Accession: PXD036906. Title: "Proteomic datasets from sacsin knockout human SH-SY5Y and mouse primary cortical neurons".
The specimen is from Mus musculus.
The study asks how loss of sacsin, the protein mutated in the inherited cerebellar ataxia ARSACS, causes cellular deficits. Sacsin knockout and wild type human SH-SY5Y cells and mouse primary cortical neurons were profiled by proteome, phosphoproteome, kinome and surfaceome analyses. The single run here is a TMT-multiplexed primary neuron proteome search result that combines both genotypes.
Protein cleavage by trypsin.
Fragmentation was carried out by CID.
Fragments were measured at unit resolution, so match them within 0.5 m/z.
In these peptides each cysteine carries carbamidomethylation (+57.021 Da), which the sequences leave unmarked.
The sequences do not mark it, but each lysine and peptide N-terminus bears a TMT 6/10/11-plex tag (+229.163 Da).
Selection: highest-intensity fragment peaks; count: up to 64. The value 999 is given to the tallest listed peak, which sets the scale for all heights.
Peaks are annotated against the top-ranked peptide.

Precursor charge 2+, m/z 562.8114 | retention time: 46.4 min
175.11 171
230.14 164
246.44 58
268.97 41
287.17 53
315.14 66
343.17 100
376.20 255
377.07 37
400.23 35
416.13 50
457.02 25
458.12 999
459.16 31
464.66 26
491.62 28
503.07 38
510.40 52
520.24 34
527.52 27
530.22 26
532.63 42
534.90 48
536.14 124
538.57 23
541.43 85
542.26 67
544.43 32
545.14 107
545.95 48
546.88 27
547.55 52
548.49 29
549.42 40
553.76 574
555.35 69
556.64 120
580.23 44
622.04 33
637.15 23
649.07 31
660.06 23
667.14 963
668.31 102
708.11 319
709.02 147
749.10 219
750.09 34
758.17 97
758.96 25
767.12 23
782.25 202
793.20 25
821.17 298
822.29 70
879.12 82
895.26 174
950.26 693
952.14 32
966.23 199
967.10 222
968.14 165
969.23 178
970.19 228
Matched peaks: y1 = 175.11, y4 = 580.23, y5 = 667.14, y6 = 782.25, b1 = 343.17, b2 = 458.12, b3 = 545.14, b4 = 708.11, b5 = 821.17, b6 = 950.26, a1 = 315.14, prec-H2O++ = 553.76, b2 13C = 459.16, b3 13C = 545.95, y5 13C = 668.31, b4 13C = 709.02, b5 13C = 822.29
Best candidate: IDSYIER, probability 99%
Modifications: only the fixed ones; Formula: C47[13C]4H82N11[15N]O16; Share of listed intensity explained: 58%; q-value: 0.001; Protein match: Mast/stem cell growth factor receptor Kit (Kit, P05532); Residues: 746-752; Observed mass: 1123.608 Da